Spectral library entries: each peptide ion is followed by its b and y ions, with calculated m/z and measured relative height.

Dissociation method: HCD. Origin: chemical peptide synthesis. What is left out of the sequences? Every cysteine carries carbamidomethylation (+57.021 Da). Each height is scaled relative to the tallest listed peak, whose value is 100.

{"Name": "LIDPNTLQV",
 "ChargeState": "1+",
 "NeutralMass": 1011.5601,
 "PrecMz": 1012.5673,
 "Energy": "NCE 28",
 "mass_to_charge": [227.175, 246.145, 342.202, 359.229, 460.277, 553.298, 574.320, 654.346, 671.372, 767.430, 786.399, 895.488],
 "int": [2, 11, 10, 4, 4, 9, 2, 100, 88, 72, 23, 32],
 "label": ["b2", "y2", "b3", "y3", "y4", "b5", "y5", "b6", "y6", "b7", "y7", "b8"]}

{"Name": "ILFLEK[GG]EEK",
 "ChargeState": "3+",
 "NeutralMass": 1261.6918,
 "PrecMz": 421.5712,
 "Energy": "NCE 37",
 "mass_to_charge": [147.113, 227.175, 276.155, 374.244, 405.198, 575.311, 647.336, 776.378, 889.463, 1036.531],
 "int": [33, 56, 37, 10, 44, 5, 73, 100, 85, 19],
 "label": ["y1", "b2", "y2", "b3", "y3", "y8++", "y4", "y5", "y6", "y7"]}

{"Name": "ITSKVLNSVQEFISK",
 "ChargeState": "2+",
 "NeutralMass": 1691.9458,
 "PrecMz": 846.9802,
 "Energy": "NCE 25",
 "mass_to_charge": [147.113, 215.139, 234.145, 347.229, 430.266, 494.297, 529.334, 600.335, 623.340, 642.419, 673.869, 696.398, 730.411, 739.914, 751.398, 756.461, 773.927, 790.438, 843.493, 850.467, 937.499, 942.562, 1051.542, 1070.620, 1164.626, 1199.663, 1263.694, 1346.731, 1459.816],
 "int": [11, 7, 52, 22, 30, 30, 74, 19, 19, 56, 15, 30, 7, 89, 26, 26, 7, 37, 7, 19, 48, 15, 81, 11, 100, 15, 63, 15, 22],
 "label": ["y1", "b2", "y2", "y3", "b4", "y4", "b5", "b11++", "y5", "b6", "b12++", "y12++", "b13++", "y13++", "y6", "b7", "b14++", "y14++", "b8", "y7", "y8", "b9", "y9", "b10", "y10", "b11", "y11", "b12", "b13"]}

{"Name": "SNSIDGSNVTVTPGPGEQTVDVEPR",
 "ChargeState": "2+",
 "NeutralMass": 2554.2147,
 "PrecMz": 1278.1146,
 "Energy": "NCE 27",
 "mass_to_charge": [272.172, 401.214, 500.283, 615.310, 661.279, 775.322, 874.390, 975.438, 1074.506, 1175.554, 1226.601, 1283.623, 1380.675, 1481.723, 1580.792, 1681.839],
 "int": [22, 8, 4, 11, 3, 4, 22, 4, 16, 20, 8, 11, 100, 61, 4, 12],
 "label": ["y2", "y3", "y4", "y5", "b7", "b8", "b9", "b10", "b11", "b12", "y11", "y12", "y13", "y14", "y15", "y16"]}